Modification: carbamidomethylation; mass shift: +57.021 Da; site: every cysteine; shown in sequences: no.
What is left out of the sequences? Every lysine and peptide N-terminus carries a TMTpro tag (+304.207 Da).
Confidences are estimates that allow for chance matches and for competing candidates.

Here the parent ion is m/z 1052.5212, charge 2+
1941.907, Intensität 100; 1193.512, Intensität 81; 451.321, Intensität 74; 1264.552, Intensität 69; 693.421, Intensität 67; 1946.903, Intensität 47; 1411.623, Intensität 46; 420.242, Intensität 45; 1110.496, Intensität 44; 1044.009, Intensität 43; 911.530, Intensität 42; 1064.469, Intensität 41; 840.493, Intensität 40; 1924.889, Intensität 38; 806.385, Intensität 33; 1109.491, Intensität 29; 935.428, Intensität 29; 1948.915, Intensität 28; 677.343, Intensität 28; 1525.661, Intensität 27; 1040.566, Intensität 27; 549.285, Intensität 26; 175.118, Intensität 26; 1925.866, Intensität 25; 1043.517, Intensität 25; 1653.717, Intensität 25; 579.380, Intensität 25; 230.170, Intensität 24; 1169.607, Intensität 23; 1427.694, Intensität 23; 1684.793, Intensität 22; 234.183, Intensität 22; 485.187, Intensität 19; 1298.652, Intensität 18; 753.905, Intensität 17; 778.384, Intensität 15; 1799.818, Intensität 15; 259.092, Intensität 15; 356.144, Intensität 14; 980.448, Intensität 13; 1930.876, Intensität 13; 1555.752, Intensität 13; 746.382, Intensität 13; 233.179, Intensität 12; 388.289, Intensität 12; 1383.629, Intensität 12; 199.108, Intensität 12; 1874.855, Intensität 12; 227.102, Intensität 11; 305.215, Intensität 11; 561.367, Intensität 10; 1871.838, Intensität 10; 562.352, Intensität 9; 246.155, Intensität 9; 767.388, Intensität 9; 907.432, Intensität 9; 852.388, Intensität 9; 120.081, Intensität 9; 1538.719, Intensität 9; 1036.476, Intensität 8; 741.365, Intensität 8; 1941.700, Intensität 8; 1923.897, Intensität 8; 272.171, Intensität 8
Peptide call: DEQEEEEAFNQK, probability 0.99
Chemical formula: C77[13C]14H140N18[15N]4O34; Calculated mass: 2103.0253 Da; Error: +1.2 ppm; Matched intensity: 62%; Bonds covered: 11 of 11; Source protein: Voltage-dependent R-type calcium channel subunit alpha-1E (Cacna1e, Q61290); Organism: Mus musculus; Measured neutral mass: 2103.028 Da
Peak annotations: 1193.512 = b7, 451.321 = y1, 1264.552 = b8, 693.421 = y3, 1411.623 = b9, 420.242 = b1, 1044.009 = precursor-NH3++, 911.530 = y5, 1064.469 = b6, 840.493 = y4, 806.385 = b4, 935.428 = b5, 677.343 = b3, 1525.661 = b10, 1040.566 = y6, 549.285 = b2, 1043.517 = precursor-H2O++, 1653.717 = b11, 579.380 = y2, 1169.607 = y7, 1427.694 = y9, 1684.793 = y11, 1298.652 = y8, 778.384 = y10++, 259.092 = int(EE), 1555.752 = y10, 1383.629 = a9, 305.215 = tag ion, 561.367 = y2-H2O, 562.352 = y2-NH3, 907.432 = a5, 120.081 = immonium F, 1538.719 = y10-NH3, 1036.476 = a6

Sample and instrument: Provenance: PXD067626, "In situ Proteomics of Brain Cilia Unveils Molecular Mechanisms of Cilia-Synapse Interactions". The sample analysed here came from Mus musculus. The sample: extract: streptavidin-enriched biotinylated proteins; fraction: fraction 1. Proteins were digested with trypsin. Fragmentation: HCD.